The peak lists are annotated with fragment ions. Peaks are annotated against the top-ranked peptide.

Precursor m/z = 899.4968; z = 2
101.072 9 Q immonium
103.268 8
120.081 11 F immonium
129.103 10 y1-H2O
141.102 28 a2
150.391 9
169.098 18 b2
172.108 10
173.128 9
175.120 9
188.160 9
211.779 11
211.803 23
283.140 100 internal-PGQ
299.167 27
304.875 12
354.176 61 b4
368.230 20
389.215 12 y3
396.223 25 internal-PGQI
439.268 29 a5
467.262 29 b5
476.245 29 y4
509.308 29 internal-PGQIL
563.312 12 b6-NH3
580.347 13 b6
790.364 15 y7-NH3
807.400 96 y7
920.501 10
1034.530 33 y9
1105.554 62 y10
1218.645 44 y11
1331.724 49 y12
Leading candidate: APGQILLANLPSFSNQK (confidence 0.99)
Calculated monoisotopic mass: 1796.9785 Da
Precursor error: +0.3 ppm
Explained intensity: 82%
Source protein: Uncharacterized protein YtxK (ytxK, P37876)
Residues: 296-312
Observed mass: 1796.979 Da
Stretches of unproven order: A1-P2, G3-Q4, N9-L10, P11-F13, N15-K17

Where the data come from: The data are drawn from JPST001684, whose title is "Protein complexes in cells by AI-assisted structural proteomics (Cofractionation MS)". The sample was prepared from Bacillus subtilis subsp. subtilis str. 168. Proteins were proteolysed with trypsin. The instrument used was Q Exactive.